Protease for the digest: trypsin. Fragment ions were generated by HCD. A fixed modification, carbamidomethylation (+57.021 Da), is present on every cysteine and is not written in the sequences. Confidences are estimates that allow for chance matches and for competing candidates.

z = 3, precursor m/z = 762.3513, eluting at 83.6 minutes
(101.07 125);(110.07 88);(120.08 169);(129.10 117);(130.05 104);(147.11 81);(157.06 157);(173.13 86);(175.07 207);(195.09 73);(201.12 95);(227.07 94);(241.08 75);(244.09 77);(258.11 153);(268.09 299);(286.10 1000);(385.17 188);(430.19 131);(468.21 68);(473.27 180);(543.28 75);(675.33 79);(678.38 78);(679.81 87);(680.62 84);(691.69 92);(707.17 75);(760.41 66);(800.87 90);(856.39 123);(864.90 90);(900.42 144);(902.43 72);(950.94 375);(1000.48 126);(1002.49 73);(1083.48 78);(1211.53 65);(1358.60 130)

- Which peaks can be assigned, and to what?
  147.11: y1, 473.27: y5, 1083.48: y10, 1211.53: y11, 1358.60: y12, 679.81: y12^2+, 800.87: y14^2+, 864.90: y15^2+, 900.42: y16^2+, 950.94: y17^2+, 1000.48: y18^2+, 286.10: b2, 385.17: b3, 129.10: y1-18, 201.12: y2-17, 856.39: y15-17^2+, 268.09: b2-18, 468.21: b4-18, 130.05: a1, 258.11: a2, 244.09: internal QD, 430.19: internal TAQE, 101.07: Imm-Q, 110.07: Imm-H, 120.08: Imm-F

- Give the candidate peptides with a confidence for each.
  1. [Acetyl]-DQVTAQEIFQDNHEDGPTAK 0.99

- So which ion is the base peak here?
  m/z 286.10 is assigned as b2, that is, the first 2 residues (DQ), charge 1+.

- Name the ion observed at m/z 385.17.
  The signal at m/z 385.17 is annotated b3: the first 3 residues (DQV), charge 1+.

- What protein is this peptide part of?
  X-ray repair cross-complementing protein 5 (XRCC5, P13010), residues 546 to 565.